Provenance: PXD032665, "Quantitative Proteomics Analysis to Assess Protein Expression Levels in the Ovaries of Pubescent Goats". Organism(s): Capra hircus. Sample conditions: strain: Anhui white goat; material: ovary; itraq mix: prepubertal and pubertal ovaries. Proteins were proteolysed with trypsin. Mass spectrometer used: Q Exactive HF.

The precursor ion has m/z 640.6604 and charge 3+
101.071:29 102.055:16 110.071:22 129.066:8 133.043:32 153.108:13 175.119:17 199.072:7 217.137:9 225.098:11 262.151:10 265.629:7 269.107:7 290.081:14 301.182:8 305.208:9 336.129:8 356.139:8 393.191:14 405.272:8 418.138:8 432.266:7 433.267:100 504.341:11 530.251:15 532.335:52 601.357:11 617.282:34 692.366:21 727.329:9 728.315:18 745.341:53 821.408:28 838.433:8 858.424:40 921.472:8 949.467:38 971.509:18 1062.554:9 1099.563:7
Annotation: 101.071 imm(Q); 102.055 imm(E); 110.071 imm(H); 133.043 imm(C(cam)); 175.119 y1; 225.098 int. SH; 262.151 y2; 265.629 y4++; 269.107 int. HM; 290.081 int. C(+57.02)E; 356.139 int. SHM; 393.191 y3; 405.272 a1; 418.138 int. C(+57.02)EQ; 433.267 b1; 504.341 a2; 530.251 y4; 532.335 b2; 617.282 y5; 692.366 b3; 727.329 y6-H2O; 728.315 y6-NH3; 745.341 y6; 821.408 b4; 858.424 y7; 921.472 a5; 949.467 b5; 971.509 y8; 1062.554 b6; 1099.563 y9
Assignment: (+304.21)-QVC(+57.02)EQLIQSHMSR
Chance of being right: 0.99
Modified residues: an iTRAQ 8-plex tag on the N-terminus and carbamidomethylation on C3
Elemental formula: C72[13C]7H134N25[15N]O25S2
Monoisotopic mass: 1918.9660 Da
Error: -3.5 ppm
Protein match: Collagen alpha-1(XIV) chain (COL14A1, A0A452FPV4)
Order not fixed by the main ion series: none